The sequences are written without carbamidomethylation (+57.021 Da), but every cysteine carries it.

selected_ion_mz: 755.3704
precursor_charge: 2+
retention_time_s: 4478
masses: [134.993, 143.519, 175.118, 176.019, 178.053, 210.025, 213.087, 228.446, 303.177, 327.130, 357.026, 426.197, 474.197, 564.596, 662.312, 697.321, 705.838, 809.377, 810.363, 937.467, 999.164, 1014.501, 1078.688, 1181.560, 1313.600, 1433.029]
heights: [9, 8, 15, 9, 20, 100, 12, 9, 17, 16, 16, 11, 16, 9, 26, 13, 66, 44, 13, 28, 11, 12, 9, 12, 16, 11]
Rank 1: VPDNFKFTEEQR - high, 99%
Mods: none
Calculated mass: 1508.7260 Da
Precursor mass error: +0.2 ppm
Bonds covered: 8 of 11
Observed mass: 1508.726 Da
Matched peaks: y1 (175.118), internal PD (213.087), y2 (303.177), internal PDN (327.130), b4 (426.197), internal PDNF (474.197), y5 (662.312), y11-17(2+) (697.321), y11(2+) (705.838), y6 (809.377), y7 (937.467), y9-17 (1181.560), y10 (1313.600)

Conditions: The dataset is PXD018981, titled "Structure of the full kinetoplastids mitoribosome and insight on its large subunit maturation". The study's record names Leishmania tarentolae and Trypanosoma cruzi cruzi. Proteins were digested with trypsin. MS/MS acquired on Q Exactive.